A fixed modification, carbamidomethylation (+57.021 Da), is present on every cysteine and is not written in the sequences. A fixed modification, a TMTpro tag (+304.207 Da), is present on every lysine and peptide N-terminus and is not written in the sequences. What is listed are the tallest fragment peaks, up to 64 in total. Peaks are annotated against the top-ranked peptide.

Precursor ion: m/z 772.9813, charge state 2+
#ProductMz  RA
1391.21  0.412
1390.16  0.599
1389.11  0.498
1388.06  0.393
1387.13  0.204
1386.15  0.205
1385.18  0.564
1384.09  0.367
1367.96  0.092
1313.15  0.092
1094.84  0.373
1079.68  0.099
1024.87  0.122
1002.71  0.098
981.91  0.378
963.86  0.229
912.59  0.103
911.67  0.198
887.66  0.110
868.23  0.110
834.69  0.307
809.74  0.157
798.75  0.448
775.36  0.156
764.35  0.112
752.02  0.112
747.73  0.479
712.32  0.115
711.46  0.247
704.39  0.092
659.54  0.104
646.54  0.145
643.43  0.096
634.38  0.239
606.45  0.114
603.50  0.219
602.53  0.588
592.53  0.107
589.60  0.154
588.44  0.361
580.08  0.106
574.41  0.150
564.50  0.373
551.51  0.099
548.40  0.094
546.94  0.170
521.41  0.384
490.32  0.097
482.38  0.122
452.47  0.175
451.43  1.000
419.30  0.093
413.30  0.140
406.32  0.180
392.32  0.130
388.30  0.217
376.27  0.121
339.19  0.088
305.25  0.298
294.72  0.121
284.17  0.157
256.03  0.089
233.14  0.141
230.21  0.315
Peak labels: 451.43 (y1), 747.73 (b4), 798.75 (y4), 521.41 (b2), 981.91 (b6), 564.50 (y2), 1094.84 (b7), 834.69 (b5), 711.46 (y3), 634.38 (b3), 911.67 (y5), 452.47 (y1 isotope), 392.32 (b1), 1024.87 (y6), 712.32 (y3 isotope), 606.45 (a3), 764.35 (prec-H2O^2+), 912.59 (y5 isotope)
Best candidate: SELLSFIK
Confidence: 99%
Modifications: only the fixed ones
Elemental formula: C60[13C]14H123N11[15N]4O19
Mass error: +0.6 ppm
Matched intensity: 37%
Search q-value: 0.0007
Protein: Integrator complex subunit 8 (Ints8, Q80V86)
Organism: Mus musculus
Measured neutral mass: 1543.948 Da

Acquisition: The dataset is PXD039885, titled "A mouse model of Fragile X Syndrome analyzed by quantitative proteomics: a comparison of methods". Sampled organism(s): Mus musculus. Conditions of this sample: material: cerebellum; tmt mix: wild type and Fmr1 knockout. The proteins were cleaved with trypsin. The instrument in this experiment was Orbitrap Eclipse; ions were fragmented by HCD. Fragment m/z values are accurate only to about 0.5.